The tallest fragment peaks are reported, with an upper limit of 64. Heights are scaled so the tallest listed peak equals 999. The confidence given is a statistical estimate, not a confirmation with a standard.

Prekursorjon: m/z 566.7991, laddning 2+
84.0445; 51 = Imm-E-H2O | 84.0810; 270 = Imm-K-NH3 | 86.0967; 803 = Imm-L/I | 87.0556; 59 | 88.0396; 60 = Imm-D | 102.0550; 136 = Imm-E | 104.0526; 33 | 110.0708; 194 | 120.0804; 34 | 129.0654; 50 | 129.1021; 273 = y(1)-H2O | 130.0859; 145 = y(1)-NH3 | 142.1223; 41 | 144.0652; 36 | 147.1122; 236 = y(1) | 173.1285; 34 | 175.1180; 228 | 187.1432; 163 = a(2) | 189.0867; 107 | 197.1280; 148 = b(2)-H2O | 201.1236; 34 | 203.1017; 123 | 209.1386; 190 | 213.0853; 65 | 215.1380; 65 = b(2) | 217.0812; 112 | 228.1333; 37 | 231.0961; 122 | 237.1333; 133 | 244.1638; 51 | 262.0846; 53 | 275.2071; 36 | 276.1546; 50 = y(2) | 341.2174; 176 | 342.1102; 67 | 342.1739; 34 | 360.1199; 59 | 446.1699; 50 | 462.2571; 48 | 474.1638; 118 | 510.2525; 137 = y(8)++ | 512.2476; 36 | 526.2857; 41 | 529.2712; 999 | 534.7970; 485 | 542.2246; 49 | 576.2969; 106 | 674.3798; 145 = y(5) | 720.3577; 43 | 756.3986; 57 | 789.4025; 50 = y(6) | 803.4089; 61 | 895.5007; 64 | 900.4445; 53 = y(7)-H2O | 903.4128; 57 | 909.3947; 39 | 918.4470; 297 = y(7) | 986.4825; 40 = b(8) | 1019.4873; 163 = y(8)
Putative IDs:
#1 LTEDERIEK, very likely, 90%
Mods: none; Molecular formula: C47H81N13O19; Calculated mass: 1131.5772 Da; Bonds covered: 6 of 8

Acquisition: Sampled organism(s): Saccharomyces cerevisiae. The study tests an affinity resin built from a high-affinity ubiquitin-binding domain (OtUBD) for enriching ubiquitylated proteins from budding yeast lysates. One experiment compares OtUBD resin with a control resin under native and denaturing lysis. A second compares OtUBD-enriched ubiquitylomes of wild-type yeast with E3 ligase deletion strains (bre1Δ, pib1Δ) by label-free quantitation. Sample conditions: material: whole cell lysate, affinity pulldown eluate; medium: YPD; time: mid-exponential phase. The enzyme used for digestion was trypsin. Acquisition instrument: Q Exactive.